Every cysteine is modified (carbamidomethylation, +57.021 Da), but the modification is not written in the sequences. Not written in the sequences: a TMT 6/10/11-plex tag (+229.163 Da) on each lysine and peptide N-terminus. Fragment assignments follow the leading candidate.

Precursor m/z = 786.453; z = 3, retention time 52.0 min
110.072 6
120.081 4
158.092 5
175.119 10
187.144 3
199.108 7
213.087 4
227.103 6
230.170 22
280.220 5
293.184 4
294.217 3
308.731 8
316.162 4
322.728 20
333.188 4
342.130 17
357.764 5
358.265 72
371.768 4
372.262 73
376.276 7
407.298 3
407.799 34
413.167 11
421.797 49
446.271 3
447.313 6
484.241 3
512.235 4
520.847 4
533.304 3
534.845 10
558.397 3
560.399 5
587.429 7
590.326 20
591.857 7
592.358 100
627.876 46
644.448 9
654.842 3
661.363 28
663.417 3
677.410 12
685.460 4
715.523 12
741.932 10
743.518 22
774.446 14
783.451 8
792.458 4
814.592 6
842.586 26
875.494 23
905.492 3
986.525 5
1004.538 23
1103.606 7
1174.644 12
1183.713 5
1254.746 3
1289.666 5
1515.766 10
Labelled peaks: [(175.119, "y1 +R"), (333.188, "y3 +GT"), (446.271, "y4 +L"), (533.304, "y5 +S"), (590.326, "y6 +G"), (661.363, "y7 +A"), (774.446, "y8 +L"), (875.494, "y9 +T"), (1004.538, "y10 +E"), (1103.606, "y11 +V"), (1174.644, "y12 +A"), (1289.666, "y13 +D"), (1515.766, "y15 +PE"), (587.429, "b1 +K"), (294.217, "b1 2+"), (644.448, "b2 +G"), (322.728, "b2 2+"), (743.518, "b3 +V"), (372.262, "b3 2+"), (842.586, "b4 +V"), (421.797, "b4 2+"), (534.845, "b6 2+ +PE"), (1183.713, "b7 +D"), (592.358, "b7 2+"), (1254.746, "b8 +A"), (627.876, "b8 2+"), (677.410, "b9 2+ +V"), (741.932, "b10 2+ +E"), (792.458, "b11 2+ +T"), (158.092, "y1-NH3"), (316.162, "y3-NH3"), (986.525, "y10-H2O"), (783.451, "b11-H2O 2+"), (715.523, "a3"), (814.592, "a4"), (199.108, "int PE-CO"), (227.103, "int PE"), (342.130, "int PED"), (413.167, "int PEDA"), (512.235, "int PEDAV"), (230.170, "whole tag")]
Sequence: KGVVPEDAVETLAGSLGTR
P(correct): 0.99
Formula: C97[13C]8H179N25[15N]2O33; Calculated monoisotopic mass: 2356.3368 Da; Share of listed intensity explained: 77%; Bond coverage: 16 of 18; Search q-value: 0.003; Protein match: Calpastatin (Cast, P51125); Position in protein: 504-522; Termini: one end was not made by the enzyme

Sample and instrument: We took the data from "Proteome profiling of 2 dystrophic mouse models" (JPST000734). Organism(s): Mus musculus. Digestion enzyme: trypsin. Acquisition: HCD on Q Exactive.